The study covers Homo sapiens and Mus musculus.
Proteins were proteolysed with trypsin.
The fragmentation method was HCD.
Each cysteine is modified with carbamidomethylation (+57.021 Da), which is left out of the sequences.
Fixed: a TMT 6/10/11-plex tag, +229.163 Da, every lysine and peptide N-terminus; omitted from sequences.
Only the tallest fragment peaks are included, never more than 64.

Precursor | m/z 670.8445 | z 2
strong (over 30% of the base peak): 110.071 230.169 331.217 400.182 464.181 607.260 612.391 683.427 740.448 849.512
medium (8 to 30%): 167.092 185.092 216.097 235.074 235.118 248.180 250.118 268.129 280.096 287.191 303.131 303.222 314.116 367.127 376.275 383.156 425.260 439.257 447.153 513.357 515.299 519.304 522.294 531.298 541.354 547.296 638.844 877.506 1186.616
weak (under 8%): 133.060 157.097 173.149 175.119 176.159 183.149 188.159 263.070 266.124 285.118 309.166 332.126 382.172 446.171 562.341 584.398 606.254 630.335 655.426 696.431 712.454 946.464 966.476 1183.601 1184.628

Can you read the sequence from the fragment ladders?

The precursor appears at m/z 670.8445 with charge 2+; its neutral mass is 1339.674 Da.

y ions read from the C-terminal end; the starting point is water plus a proton (19.018):
y1 133.060: +114.042 = N
y2 280.096: +147.036 = M(+15.99)
y3 367.127: +87.031 = S
y4 464.181: +97.054 = P
From the end of the y ladder to the whole peptide (MH+): 876.50 = an unread stretch

b series, read from the N-terminus, starting from a proton (1.007):
b1 331.217: +330.210 = T with the terminal +229.16
b3 541.354: +210.137 = tentatively L/I + P, order unknown
b4 612.391: +71.037 = A
b5 683.427: +71.036 = A
b6 740.448: +57.021 = G
b7 877.506: +137.058 = H

These singly charged ions give only part of the sequence: T[gap 210.137]AAGHPSM(+15.99)N.

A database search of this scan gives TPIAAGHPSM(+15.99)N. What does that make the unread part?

210.137: PI, 210.137 by calculation
The peptide's calculated mass is 1339.676 Da.

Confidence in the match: 0.99
Fragment annotation: y1 133.060, y2 280.096, y3 367.127, y4 464.181, b1 331.217, b3 541.354, b4 612.391, b5 683.427, b6 740.448, b7 877.506, b7^2+ 439.257, b9^2+ 531.298, y2-CH4SO 216.097, y2-NH3 263.070, y3-CH4SO 303.131, y4-CH4SO 400.182, y4-H2O 446.171, y4-NH3 447.153, b9-H2O^2+ 522.294, a1 303.222, a3 513.357, a4 584.398, a6 712.454, a7 849.512, precursor-CH4SO^2+ 638.844, int. PS-CO 157.097, int. PS 185.092, int. SM(+15.99) 235.074, int. HP 235.118, int. AGH 266.124, int. PSM(+15.99)-H2O 314.116, int. PSM(+15.99) 332.126, int. PIAAGH 547.296, imm H 110.071, tag ion 230.169